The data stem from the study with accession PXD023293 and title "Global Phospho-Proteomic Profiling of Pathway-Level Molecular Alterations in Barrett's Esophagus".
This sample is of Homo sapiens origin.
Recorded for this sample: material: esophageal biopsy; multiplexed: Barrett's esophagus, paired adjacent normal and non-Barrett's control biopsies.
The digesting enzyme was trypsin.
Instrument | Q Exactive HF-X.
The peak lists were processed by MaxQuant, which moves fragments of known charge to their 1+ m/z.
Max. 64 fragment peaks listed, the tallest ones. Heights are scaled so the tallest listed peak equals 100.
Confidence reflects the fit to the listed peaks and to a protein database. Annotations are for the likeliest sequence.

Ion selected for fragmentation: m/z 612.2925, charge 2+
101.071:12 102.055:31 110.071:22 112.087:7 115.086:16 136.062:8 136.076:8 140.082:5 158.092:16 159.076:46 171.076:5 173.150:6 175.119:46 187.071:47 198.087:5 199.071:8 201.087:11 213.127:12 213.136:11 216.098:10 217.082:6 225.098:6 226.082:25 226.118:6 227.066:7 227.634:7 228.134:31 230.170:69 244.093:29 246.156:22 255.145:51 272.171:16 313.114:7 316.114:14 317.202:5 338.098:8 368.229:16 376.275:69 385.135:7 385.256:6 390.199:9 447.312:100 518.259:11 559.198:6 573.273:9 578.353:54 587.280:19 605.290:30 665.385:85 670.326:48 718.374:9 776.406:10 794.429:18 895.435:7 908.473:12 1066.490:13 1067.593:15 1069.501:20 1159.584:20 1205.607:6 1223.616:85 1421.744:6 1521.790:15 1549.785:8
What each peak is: 376.275 y1 +K(+229.16), 447.312 y2 +A, 578.353 y3 +M, 665.385 y4 +S, 794.429 y5 +E, 908.473 y6 +N, 187.071 b2 +DA, 316.114 b3 +E, 559.198 b5 +NE, 159.076 a2, 102.055 E immonium, 230.170 intact tag
Leading candidate: DAENESMAK(+229.16)
Posterior probability: 0.99
PTMs: a TMT 6/10/11-plex tag on K9 | Formula: C46[13C]4H83N12[15N]O20S | Precursor neutral mass: 1222.570 Da | Order not shown by the fragments: D1-A2